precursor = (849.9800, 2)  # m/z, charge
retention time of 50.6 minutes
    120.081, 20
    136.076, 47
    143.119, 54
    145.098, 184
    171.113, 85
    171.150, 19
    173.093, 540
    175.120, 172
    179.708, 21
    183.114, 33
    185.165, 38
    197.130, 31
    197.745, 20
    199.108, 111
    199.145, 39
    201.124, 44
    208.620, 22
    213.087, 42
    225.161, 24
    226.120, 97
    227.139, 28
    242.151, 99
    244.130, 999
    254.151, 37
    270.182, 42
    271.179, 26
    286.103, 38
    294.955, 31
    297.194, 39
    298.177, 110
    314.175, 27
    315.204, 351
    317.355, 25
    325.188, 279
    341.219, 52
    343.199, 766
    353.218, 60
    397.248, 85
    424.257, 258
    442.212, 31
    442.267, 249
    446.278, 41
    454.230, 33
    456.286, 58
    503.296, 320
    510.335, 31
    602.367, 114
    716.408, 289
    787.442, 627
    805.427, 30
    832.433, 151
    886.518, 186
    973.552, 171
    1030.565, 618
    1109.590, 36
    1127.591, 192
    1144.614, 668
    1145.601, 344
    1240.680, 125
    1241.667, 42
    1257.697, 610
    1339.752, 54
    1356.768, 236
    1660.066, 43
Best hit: TAAVVINGSVANVGGTLR
Est. probability: 99%
Modifications: none
Formula: C72H127N23O24
Precursor error: +1.8 ppm
Protein: Acyl-coenzyme A thioesterase 1 (ACOT1, Q86TX2)
Taxon: Homo sapiens
Precursor neutral mass: 1697.945 Da
Peak labels:
175.120: y1
446.278: y4
503.296: y5
602.367: y6
716.408: y7
787.442: y8
886.518: y9
973.552: y10
1030.565: y11
1144.614: y12
1257.697: y13
1356.768: y14
173.093: b2
244.130: b3
343.199: b4
442.267: b5
271.179: y2-NH3
1127.591: y12-NH3
1240.680: y13-NH3
1339.752: y14-NH3
226.120: b3-H2O
325.188: b4-H2O
424.257: b5-H2O
145.098: a2
315.204: a4
143.119: int AV-CO
171.113: int AV
171.150: int VV-CO
199.145: int VV
242.151: int AAV
270.182: int AVV
341.219: int AAVV

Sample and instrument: Species of origin: Homo sapiens. The spectra were recorded with HCD fragmentation.